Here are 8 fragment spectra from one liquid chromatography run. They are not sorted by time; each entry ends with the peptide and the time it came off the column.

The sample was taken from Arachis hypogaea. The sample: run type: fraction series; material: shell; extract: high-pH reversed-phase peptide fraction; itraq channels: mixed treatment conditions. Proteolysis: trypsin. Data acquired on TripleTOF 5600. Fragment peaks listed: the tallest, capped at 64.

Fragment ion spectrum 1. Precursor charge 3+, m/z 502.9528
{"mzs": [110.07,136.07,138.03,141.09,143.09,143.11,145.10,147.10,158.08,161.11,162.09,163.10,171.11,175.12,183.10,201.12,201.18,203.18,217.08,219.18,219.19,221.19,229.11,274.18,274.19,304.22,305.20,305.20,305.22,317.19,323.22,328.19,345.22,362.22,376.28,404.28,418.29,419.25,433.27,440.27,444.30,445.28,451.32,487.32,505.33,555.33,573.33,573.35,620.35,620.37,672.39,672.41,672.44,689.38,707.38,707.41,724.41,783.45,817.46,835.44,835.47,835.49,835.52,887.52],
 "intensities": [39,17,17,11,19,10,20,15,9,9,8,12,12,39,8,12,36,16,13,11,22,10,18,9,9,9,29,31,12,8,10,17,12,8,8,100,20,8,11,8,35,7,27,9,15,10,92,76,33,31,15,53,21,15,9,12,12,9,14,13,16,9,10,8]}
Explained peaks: [(175.12, "y1 +R"), (345.22, "y3 +AV"), (444.30, "y4 +V"), (573.33, "y5 +E"), (672.41, "y6 +V"), (404.28, "b1 +[+304.2054]-V"), (505.33, "b2 +T"), (620.35, "b3 +D"), (707.38, "b4 +S"), (835.44, "b5 +Q"), (328.19, "y3-NH3"), (555.33, "y5-H2O"), (783.45, "y7-NH3"), (487.32, "b2-H2O"), (689.38, "b4-H2O")]
Candidate peptides:
* [+304.2054]-VTDSQVEVAVR [high]
RT: 13.2 min

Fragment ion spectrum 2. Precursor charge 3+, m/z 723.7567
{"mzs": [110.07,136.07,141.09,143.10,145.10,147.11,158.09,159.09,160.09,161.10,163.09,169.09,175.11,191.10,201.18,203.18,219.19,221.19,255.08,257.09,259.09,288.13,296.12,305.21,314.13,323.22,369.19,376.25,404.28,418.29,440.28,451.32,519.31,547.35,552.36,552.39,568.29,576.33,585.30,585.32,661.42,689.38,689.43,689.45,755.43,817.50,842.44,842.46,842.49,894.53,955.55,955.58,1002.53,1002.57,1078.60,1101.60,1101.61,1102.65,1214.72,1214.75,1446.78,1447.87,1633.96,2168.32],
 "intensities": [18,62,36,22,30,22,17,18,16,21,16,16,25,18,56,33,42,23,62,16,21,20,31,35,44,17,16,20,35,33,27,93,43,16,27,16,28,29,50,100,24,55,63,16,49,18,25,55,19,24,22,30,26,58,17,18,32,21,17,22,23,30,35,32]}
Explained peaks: [(585.32, "y5"), (755.43, "y7 +GI"), (842.44, "y8 +S"), (955.55, "y9 +I"), (404.28, "b1 +[+304.2054]-V"), (519.31, "b2 +D"), (576.33, "b3 +G"), (689.43, "b4 +L"), (1002.53, "b7 +PTD"), (1101.61, "b8 +V"), (1214.72, "b9 +L"), (158.09, "y1-NH3"), (568.29, "y5-NH3"), (661.42, "a4"), (296.12, "internal PTD-H2O"), (314.13, "internal PTD")]
Candidate peptides:
* [+304.2054]-VDGLPTDVLISGIPAQNR [high]
RT: 39.0 min

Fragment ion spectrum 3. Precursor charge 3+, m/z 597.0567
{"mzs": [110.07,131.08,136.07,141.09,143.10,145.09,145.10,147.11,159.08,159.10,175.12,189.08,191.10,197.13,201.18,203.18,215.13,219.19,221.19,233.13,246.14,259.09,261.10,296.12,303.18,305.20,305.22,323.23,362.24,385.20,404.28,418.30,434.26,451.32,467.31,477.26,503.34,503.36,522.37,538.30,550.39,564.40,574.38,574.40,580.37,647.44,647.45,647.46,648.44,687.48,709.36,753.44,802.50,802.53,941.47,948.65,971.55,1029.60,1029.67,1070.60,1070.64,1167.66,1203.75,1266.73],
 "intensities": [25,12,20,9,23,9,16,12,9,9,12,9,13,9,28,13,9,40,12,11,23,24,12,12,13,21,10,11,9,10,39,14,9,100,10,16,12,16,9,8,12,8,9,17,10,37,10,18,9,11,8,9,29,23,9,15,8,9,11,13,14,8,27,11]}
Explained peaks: [(451.32, "y1 +K[+304.2054]"), (550.39, "y2 +V"), (647.44, "y3 +P"), (404.28, "b1 +[+304.2054]-V"), (503.34, "b2 +V"), (574.38, "b3 +A"), (687.48, "b4 +L"), (802.50, "b5 +D"), (305.22, "whole tag")]
Candidate peptides:
* [+304.2054]-VVALDINLPVK[+304.2054] [high]
RT: 37.2 min

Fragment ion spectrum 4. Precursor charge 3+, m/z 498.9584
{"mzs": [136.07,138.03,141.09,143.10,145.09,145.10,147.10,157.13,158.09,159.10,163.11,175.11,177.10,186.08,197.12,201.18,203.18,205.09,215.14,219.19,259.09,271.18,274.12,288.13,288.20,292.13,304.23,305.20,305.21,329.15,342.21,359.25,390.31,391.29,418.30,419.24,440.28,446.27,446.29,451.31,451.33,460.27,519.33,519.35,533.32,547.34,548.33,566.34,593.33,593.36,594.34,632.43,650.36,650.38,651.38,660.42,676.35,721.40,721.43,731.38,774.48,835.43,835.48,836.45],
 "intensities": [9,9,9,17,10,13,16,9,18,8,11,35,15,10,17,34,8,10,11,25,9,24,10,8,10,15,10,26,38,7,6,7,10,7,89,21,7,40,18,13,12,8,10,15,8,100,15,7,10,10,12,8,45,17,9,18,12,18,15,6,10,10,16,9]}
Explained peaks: [(288.20, "y2 +LR"), (446.27, "y4 +SA"), (593.33, "y5 +F"), (650.36, "y6 +G"), (721.40, "y7 +A"), (835.43, "y8 +N"), (418.30, "b1 +[+304.2054]-I"), (547.34, "b2 +E"), (660.42, "b3 +I"), (774.48, "b4 +N"), (271.18, "y2-NH3"), (342.21, "y3-NH3"), (390.31, "a1"), (519.35, "a2"), (632.43, "a3")]
Candidate peptides:
* [+304.2054]-IEINAGFSALR [high]
RT: 29.2 min

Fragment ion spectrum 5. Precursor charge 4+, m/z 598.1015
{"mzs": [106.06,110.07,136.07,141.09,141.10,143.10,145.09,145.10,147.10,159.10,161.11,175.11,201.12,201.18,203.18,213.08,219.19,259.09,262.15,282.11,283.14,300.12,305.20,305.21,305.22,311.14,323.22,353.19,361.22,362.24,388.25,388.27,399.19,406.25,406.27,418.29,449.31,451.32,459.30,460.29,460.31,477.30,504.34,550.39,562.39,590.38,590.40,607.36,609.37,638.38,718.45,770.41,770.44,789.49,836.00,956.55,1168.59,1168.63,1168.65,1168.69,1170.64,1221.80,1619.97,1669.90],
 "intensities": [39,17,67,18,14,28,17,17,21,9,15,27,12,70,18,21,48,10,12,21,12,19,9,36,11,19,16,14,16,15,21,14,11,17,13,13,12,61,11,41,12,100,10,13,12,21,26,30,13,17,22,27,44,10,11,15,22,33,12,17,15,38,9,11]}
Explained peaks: [(262.15, "y2 +SR"), (361.22, "y3 +V"), (460.29, "y4 +V"), (607.36, "y5 +F"), (770.41, "y6 +Y"), (1168.59, "y10"), (638.38, "y14+++"), (406.25, "b1 +[+304.2054]-T"), (477.30, "b2 +A"), (590.38, "b3 +I"), (718.45, "b4 +Q"), (789.49, "b5 +A"), (1221.80, "b6 +K[+304.2054]"), (1619.97, "b10"), (459.30, "b2-H2O"), (956.55, "b12-H2O++"), (449.31, "a2"), (562.39, "a3"), (300.12, "internal PDS"), (399.19, "internal PDSV")]
Candidate peptides:
* [+304.2054]-TAIQAK[+304.2054]PDSVYFVVSR [high]
RT: 22.4 min

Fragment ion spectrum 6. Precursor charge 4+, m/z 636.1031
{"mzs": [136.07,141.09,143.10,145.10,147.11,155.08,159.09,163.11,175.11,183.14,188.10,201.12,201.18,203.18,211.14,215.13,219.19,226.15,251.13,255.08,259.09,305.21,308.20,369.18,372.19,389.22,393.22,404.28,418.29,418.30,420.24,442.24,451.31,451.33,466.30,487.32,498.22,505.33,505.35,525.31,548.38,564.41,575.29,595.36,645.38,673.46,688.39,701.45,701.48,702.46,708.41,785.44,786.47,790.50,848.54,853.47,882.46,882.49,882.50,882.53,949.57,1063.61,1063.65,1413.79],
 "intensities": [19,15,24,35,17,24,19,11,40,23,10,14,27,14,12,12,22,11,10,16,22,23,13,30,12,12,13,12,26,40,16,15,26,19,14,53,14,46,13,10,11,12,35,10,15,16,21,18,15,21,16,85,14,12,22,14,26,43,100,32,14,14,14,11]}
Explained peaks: [(389.22, "y3 +VDR"), (575.29, "y4 +W"), (688.39, "y5 +I"), (785.44, "y6 +P"), (393.22, "y6++"), (882.49, "y7 +P"), (418.30, "b1 +[+304.2054]-L"), (505.33, "b2 +S"), (701.45, "b4 +PV"), (848.54, "b5 +F"), (949.57, "b6 +T"), (1063.61, "b8 +GG"), (372.19, "y3-NH3"), (487.32, "b2-H2O"), (1413.79, "b12-H2O"), (673.46, "a4"), (308.20, "internal PPI"), (369.18, "internal PGVD"), (498.22, "internal PGVDE"), (159.09, "immonium W")]
Candidate peptides:
* [+304.2054]-LSPVFTGGPGVDEVPPIWVDR [high]
RT: 48.1 min

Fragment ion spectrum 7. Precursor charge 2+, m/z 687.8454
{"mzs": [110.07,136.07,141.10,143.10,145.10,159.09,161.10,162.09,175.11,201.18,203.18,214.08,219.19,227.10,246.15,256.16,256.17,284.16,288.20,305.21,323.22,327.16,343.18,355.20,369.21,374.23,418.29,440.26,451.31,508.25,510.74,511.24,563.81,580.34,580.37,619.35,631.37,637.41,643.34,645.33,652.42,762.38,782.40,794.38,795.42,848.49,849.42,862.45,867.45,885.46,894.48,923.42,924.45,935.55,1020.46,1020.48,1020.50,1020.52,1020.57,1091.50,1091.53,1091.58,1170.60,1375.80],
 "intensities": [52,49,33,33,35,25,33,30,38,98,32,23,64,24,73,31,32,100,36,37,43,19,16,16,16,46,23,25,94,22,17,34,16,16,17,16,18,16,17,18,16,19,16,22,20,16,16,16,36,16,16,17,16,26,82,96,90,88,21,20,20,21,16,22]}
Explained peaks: [(246.15, "y2 +AR"), (508.25, "y4 +FD"), (794.38, "y7 +GTQ"), (923.42, "y8 +E"), (1020.48, "y9 +P"), (510.74, "y9++"), (1091.50, "y10 +A"), (284.16, "b3 +[+42.0106]-AGL"), (355.20, "b4 +A"), (343.18, "y3-H2O"), (849.42, "b9-H2O"), (256.17, "a3")]
Candidate peptides:
* [+42.0106]-AGLAPEGTQFDAR [high]
RT: 20.5 min

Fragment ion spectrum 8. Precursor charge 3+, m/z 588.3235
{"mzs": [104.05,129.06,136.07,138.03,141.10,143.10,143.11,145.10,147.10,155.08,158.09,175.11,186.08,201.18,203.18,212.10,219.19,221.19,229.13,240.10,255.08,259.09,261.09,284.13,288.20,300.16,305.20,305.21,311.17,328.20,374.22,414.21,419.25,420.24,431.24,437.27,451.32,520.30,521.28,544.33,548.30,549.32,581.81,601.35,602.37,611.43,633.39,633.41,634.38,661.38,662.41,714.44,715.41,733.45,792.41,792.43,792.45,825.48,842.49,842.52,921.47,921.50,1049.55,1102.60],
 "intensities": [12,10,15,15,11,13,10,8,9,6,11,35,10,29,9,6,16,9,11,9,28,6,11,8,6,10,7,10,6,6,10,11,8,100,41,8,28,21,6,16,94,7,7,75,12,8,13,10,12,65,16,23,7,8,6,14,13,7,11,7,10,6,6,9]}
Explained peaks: [(374.22, "y4"), (431.24, "y5 +G"), (601.35, "y7 +GL"), (714.44, "y8 +L"), (842.49, "y9 +Q"), (420.24, "b1 +[+304.2054]-D"), (548.30, "b2 +Q"), (661.38, "b3 +I"), (792.43, "b4 +M"), (921.47, "b5 +E"), (229.13, "y2-NH3"), (300.16, "y3-NH3"), (414.21, "y5-NH3"), (520.30, "a2"), (633.39, "a3"), (261.09, "internal ME")]
Candidate peptides:
* [+304.2054]-DQIMEQLGLGGAAR [high]
RT: 34.1 min